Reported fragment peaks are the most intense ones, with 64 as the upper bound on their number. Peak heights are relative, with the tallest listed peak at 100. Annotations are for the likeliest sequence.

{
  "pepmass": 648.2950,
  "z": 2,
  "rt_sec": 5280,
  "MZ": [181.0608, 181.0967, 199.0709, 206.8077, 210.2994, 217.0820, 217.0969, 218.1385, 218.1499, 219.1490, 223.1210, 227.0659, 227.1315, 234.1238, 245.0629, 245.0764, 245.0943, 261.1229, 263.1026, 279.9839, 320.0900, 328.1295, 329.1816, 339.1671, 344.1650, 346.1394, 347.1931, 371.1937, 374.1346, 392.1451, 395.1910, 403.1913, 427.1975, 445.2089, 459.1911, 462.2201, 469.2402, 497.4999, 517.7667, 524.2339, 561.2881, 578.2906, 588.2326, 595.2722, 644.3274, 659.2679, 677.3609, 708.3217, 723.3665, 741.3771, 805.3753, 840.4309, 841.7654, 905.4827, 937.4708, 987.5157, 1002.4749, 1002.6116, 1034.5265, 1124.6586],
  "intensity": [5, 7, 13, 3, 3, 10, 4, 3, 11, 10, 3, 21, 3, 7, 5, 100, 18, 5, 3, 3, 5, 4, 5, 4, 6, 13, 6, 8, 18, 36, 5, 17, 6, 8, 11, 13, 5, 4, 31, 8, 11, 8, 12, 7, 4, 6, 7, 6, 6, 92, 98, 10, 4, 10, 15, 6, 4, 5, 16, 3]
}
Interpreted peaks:
218.1499 → y2
347.1931 → y3
462.2201 → y4
561.2881 → y5
708.3217 → y6
805.3753 → y7
403.1913 → y7^2+
245.0764 → b2
392.1451 → b3
329.1816 → y3-18
644.3274 → y6-64
741.3771 → y7-64
371.1937 → y7-64^2+
987.5157 → y9-64
227.0659 → b2-18
374.1346 → b3-18
217.0820 → a2
245.0943 → internal-PM(ox)
263.1026 → internal-DF
344.1650 → internal-VPM(ox)
459.1911 → internal-PM(ox)VD
588.2326 → internal-PM(ox)VDE
659.2679 → internal-PM(ox)VDEA
ID: EDFVPM(ox)VDEAK (99%)
Formula: C56H86N12O21S | Monoisotopic mass: 1294.5751 Da | Precursor error: +0.3 ppm | Intensity explained: 66% | Bond coverage: 8 of 10 | Protein match: Universal stress protein family (CT0797, Q8KE92) | Species: Chlorobaculum tepidum | Order not fixed by the main ion series: E1-D2, A10-K11
Looks chimeric with: NFPPYVTGSASR (2+, m/z 648.32): y6 578.2906, y7 677.3609, y9 937.4708, y10 1034.5265

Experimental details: The sample derives from Chlorobaculum tepidum TLS. Proteins were digested with trypsin. The fragmentation method was HCD.